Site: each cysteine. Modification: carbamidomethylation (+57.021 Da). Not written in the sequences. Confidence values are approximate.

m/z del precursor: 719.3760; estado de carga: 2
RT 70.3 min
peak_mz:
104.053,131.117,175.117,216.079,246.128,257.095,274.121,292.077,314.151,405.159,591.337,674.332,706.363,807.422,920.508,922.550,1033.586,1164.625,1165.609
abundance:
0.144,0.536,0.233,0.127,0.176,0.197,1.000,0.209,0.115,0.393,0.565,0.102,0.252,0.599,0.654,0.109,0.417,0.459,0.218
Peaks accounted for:
104.053 → imm M
175.117 → y1+
246.128 → a2+
274.121 → b2+
292.077 → internal-CM
405.159 → b3+
591.337 → y5+
706.363 → y6+
807.422 → y7+
920.508 → y8+
1033.586 → y9+
1164.625 → y10+
Leading candidate: LCMLLTDTTTIR
Posterior probability: 99%
Modifications: only the fixed ones
Elemental formula: C60H108N16O20S2
Backbone bonds with an ion: 7 of 11

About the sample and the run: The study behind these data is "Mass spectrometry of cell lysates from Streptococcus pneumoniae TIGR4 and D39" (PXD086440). Organisms in this study: Streptococcus pneumoniae TIGR4 and Streptococcus pneumoniae D39. Experimental condition: strain: D39; genotype: wild type; material: cell lysate; extract: size-exclusion fractions 4-5, >10 kDa, SDS-PAGE band. Proteolytic enzyme: trypsin. Measurements were performed with Q Exactive HF as the instrument.